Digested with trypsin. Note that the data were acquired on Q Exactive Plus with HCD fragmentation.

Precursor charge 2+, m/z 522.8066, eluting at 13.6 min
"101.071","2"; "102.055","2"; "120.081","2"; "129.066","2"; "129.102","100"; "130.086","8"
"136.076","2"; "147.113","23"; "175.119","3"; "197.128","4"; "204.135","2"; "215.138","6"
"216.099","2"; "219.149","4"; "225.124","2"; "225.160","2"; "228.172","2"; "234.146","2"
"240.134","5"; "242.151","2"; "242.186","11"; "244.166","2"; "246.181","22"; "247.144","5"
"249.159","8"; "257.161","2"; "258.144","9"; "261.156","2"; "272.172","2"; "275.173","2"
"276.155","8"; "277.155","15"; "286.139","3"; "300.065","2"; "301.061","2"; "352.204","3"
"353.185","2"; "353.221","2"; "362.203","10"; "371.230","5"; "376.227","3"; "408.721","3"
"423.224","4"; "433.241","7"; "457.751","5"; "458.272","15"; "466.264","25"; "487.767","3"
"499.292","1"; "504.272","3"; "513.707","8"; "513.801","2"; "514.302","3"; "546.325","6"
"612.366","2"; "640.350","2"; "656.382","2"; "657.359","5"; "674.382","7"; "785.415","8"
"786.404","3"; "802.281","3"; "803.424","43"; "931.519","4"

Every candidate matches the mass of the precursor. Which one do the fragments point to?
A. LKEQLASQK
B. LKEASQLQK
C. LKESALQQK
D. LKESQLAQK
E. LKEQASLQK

A
Compare the matched b and y ions: 13 for A, 9 for B, 8 for C, 8 for D and 11 for E.

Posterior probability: 99%
Peak labels:
147.113,y1
275.173,y2
362.203,y3
433.241,y4
546.325,y5
674.382,y6
803.424,y7
931.519,y8
466.264,y8(2+)
242.186,b2
371.230,b3
499.292,b4
612.366,b5
129.102,y1-18
130.086,y1-17
257.161,y2-18
258.144,y2-17
657.359,y6-17
785.415,y7-18
786.404,y7-17
457.751,y8-17(2+)
225.160,b2-17
353.221,b3-18
513.801,parent-18(2+)
216.099,int(SQ)
242.151,int(QL)
101.071,immonium Q
102.055,immonium E